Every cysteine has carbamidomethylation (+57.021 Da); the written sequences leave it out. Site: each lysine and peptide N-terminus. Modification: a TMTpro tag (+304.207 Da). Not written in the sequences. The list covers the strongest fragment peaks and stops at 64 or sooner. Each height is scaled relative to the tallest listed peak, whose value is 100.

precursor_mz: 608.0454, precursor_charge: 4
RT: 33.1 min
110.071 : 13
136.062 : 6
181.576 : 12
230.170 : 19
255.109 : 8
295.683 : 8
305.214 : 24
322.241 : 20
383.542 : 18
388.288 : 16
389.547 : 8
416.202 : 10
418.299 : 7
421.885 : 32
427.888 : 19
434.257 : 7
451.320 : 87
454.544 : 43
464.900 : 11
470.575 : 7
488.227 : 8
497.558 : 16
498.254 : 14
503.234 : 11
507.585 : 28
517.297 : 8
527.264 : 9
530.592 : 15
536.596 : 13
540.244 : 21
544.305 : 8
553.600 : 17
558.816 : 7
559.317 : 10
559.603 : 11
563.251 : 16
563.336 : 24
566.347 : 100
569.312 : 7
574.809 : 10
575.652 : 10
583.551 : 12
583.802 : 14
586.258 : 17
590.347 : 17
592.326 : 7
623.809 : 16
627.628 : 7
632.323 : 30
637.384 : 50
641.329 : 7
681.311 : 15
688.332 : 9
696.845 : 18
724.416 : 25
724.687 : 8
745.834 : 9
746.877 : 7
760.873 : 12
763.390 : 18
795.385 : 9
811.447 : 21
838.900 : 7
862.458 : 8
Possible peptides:
#1 ERFARS[+79.9663]DDEQSSADK: 0.99
PTMs: phosphorylation on S6
Molecular formula: C85[13C]14H160N25[15N]4O39P
Error: +0.3 ppm
Share of listed intensity explained: 50%
Bond coverage: 10 of 14
Organism: Mus musculus
Precursor neutral mass: 2428.152 Da
Order taken from the database: F3-D7
Labelled peaks: y1 (451.320), y2 (566.347), y3 (637.384), y4 (724.416), y5 (811.447), b1 (434.257), b2++ (295.683), b7+++ (416.202), b8++ (681.311), b8+++ (454.544), b9++ (745.834), b9+++ (497.558), b10+++ (540.244), b6-H3PO4++ (517.297), b7-H3PO4++ (574.809), b8-H3PO4++ (632.323), b9-H3PO4++ (696.845), b10-H3PO4++ (760.873), precursor-H3PO4++++ (583.551), whole tag (305.214), precursor-H3PO4++++ 13C (583.802)

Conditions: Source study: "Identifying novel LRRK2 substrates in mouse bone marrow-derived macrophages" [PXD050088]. Origin (species): Mus musculus. The sample: material: bone marrow-derived macrophages. Enzyme: trypsin. Measured on Orbitrap Eclipse (HCD).